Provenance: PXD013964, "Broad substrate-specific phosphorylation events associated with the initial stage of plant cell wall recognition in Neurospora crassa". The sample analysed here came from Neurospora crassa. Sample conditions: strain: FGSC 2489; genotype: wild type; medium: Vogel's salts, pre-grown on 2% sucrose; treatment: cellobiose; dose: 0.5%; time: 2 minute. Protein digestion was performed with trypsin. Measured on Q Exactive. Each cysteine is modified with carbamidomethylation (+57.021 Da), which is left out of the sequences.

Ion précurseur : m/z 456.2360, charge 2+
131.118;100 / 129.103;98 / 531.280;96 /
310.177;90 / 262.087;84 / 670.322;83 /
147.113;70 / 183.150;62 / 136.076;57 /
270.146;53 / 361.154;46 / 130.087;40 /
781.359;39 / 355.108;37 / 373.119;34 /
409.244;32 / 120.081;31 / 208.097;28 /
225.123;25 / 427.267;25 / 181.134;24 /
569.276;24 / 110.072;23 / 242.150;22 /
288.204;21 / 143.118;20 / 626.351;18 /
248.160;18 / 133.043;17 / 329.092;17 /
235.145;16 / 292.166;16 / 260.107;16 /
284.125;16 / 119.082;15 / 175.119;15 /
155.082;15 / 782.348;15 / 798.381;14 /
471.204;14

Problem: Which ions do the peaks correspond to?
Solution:
y1 +K	147.113
y2 +Y	310.177
y3 +V	409.244
y4 +C	569.276
y5 +T	670.322
y6 +Q	798.381
b2 +LQ	242.150
y1-H2O	129.103
y1-NH3	130.087
y2-H2O	292.166
y6-NH3	781.359
b2-NH3	225.123
internal TCV	361.154
imm C(cam)	133.043
imm Y	136.076

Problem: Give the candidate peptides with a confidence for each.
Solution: LQTCVYK
Match probability: 99%